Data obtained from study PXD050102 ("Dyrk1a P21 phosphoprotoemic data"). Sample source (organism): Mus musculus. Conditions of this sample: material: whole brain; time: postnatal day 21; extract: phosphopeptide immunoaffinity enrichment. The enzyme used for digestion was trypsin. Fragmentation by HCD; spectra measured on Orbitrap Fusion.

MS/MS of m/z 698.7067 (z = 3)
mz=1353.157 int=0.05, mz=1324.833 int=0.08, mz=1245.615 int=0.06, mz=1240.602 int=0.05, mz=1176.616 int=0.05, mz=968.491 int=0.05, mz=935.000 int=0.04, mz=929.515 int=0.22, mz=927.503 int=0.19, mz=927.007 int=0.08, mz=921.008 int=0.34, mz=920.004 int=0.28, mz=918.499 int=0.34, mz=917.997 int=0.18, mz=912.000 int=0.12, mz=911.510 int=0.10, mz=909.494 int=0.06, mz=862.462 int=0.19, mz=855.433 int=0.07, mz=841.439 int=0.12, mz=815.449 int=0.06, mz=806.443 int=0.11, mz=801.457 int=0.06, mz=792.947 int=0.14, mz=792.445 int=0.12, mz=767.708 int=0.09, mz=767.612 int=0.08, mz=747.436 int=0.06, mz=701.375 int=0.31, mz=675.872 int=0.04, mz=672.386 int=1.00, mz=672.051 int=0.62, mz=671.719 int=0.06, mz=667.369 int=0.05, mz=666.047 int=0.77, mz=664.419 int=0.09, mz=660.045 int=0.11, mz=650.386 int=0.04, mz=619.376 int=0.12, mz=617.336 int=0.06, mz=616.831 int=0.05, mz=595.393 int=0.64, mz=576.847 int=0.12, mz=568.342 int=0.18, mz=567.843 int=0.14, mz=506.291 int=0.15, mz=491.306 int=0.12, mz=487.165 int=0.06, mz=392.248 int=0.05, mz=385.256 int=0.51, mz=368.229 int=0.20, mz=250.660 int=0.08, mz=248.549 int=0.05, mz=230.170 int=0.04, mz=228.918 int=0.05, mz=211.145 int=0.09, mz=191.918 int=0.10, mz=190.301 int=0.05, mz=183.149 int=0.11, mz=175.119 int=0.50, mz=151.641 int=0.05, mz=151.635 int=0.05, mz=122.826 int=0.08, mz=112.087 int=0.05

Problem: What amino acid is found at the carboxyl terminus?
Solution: R = arginine.

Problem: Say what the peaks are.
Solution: 666.047 (p-H3PO4 3+) | 595.393 (y5) | 385.256 (y3) | 175.119 (y1) | 918.499 (y7) | 701.375 (b10-H3PO4 2+) | 368.229 (y3-NH3) | 862.462 (b5) | 568.342 (y10-H3PO4 2+ isotope) | 506.291 (b2) | 567.843 (y10-H3PO4 2+) | 619.376 (b3) | 806.443 (b12-H3PO4 2+) | 183.149 (PI-CO internal) | 911.510 (b14-H3PO4 2+) | 211.145 (PI internal) | 664.419 (y6-H3PO4) | 855.433 (b12 2+) | 617.336 (y10 2+ isotope) | 747.436 (b4) | 392.248 (b1) | 616.831 (y10 2+) | 112.087 (imm R-NH3) | 1176.616 (b8)

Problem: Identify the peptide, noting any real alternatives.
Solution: [TMTpro]-SNLQDTNVRS[Phospho]PIPIR (confidence 0.99)

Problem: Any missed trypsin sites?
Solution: Yes, 1: after R9.

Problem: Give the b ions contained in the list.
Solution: b1, b2, b3, b4, b5, b8 and b12.